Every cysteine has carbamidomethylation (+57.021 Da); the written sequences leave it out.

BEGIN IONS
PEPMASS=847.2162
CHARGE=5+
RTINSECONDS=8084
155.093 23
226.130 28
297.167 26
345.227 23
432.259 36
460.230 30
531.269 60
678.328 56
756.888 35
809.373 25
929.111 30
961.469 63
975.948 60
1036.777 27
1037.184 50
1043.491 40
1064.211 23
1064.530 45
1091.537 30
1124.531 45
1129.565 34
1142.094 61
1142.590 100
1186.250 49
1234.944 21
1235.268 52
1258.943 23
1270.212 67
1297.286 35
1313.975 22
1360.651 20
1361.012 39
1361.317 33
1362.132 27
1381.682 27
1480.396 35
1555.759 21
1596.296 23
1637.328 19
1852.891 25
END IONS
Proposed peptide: HAAYAWPFYKPVDVEALGLHDYCDIIKHPMDMSTIK (probable, 90%)
Theoretical neutral mass: 4231.0370 Da
Precursor mass error: +1.8 ppm
Share of listed intensity explained: 62%
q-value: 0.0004
Protein: Bromodomain-containing protein 4 (BRD4, O60885)
Position in protein: 369-404
Species: Homo sapiens
Stretches of unproven order: W6-F8, K10-V12, D13-H20, D21-C23, D24-K27, H28-P29, D31-M32, T34-K36
Fragment assignments: 155.093 = c1, 226.130 = c2, 297.167 = c3, 345.227 = z3, 432.259 = z4, 460.230 = c4, 531.269 = c5, 678.328 = z6, 756.888 = z13 2+, 809.373 = z7, 929.111 = z24 3+, 961.469 = c8, 975.948 = z16 2+, 1037.184 = z27 3+, 1043.491 = z9, 1064.211 = c27 3+, 1091.537 = z28 3+, 1124.531 = c9, 1142.094 = c20 2+, 1142.590 = c20 2+ iso1, 1234.944 = z31 3+, 1235.268 = z31 3+ iso1

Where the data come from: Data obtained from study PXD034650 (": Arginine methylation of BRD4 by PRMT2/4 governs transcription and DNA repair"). The sample was prepared from Homo sapiens. Conditions of this sample: strain: HEK293T; material: Myc-BRD4 immunoprecipitate gel band; genotype: overexpression of Myc-BRD4. Digestion protease: trypsin. Recorded with ETD fragmentation (instrument: Orbitrap Fusion Lumos).